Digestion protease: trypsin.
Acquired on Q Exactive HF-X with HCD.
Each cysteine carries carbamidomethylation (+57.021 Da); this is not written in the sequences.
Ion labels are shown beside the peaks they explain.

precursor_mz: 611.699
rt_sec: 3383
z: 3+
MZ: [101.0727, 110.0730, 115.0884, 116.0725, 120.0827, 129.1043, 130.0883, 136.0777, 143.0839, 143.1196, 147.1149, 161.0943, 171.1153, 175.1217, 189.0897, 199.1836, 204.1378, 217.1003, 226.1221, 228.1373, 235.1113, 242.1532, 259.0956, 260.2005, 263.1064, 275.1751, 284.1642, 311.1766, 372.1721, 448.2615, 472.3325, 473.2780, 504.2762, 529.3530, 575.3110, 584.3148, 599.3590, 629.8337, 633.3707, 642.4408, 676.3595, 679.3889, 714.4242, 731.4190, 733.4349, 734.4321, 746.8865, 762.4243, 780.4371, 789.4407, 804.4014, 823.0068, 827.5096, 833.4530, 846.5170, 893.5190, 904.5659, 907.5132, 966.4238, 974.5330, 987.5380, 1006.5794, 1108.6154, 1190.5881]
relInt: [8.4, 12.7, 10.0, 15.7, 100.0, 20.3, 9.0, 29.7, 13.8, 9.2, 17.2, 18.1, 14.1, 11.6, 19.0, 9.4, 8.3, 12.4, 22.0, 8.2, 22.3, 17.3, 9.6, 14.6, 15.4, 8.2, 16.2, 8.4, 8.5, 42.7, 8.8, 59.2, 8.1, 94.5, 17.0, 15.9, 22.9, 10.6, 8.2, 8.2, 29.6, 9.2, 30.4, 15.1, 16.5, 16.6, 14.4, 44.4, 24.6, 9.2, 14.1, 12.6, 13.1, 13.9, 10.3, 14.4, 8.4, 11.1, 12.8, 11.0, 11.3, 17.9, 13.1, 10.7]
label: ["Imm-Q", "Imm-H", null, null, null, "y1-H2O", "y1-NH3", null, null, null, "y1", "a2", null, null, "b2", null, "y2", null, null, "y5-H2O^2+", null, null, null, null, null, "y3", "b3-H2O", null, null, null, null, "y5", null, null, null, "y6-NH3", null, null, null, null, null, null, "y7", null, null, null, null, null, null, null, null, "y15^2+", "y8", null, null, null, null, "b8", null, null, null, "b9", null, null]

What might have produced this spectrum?
STLLQHLNVILQPTAGK
P(correct): 99%
Competing matches: none close
Likely co-fragmented peptide: KLLDYAEAGDNIGALLR (3+, m/z 611.35): y1 175.1217, y4 472.3325, y5 529.3530, b5 633.3707, y6 642.4408, b7 833.4530, b11 1190.5881